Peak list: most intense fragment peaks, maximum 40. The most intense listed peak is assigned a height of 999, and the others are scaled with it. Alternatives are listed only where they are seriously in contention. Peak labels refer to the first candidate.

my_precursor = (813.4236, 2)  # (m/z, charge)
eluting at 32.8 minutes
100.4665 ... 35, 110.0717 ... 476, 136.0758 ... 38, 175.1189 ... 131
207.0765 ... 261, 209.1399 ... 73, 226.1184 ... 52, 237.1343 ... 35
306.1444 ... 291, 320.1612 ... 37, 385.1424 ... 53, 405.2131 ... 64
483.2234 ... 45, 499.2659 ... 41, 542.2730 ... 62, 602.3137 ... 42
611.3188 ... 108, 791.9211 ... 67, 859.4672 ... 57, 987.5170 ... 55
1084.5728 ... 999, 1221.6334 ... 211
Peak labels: 1084.5728 is y10, 110.0717 is Imm-H, 306.1444 is b2, 207.0765 is b1, 1221.6334 is y11, 175.1189 is y1, 611.3188 is y11++, 209.1399 is internal VH-CO, 405.2131 is b3, 542.2730 is b4, 859.4672 is y8, 987.5170 is y9, 226.1184 is internal PQ, 602.3137 is y11-H2O++, 136.0758 is Imm-Y, 237.1343 is internal VH
Top hit: (carb)-YVVHPQISALNADR
Match probability: 0.90
Formula: C71H112N22O22
Calculated mass: 1624.8322 Da
Error: +0.3 ppm
Matched intensity: 91%
Bonds covered: 7 of 13
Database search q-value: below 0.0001
Neutral mass: 1624.833 Da
Order not shown by the fragments: I7-D13

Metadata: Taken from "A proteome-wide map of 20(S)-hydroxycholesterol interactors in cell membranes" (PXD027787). The analysed material came from Mus musculus. Recorded for this sample: strain: NIH3T3; material: cell lysate; extract: biotinylated 20(S)-hydroxycholesterol probe pulldown. Protein digestion was performed with trypsin. The fragments were produced by HCD.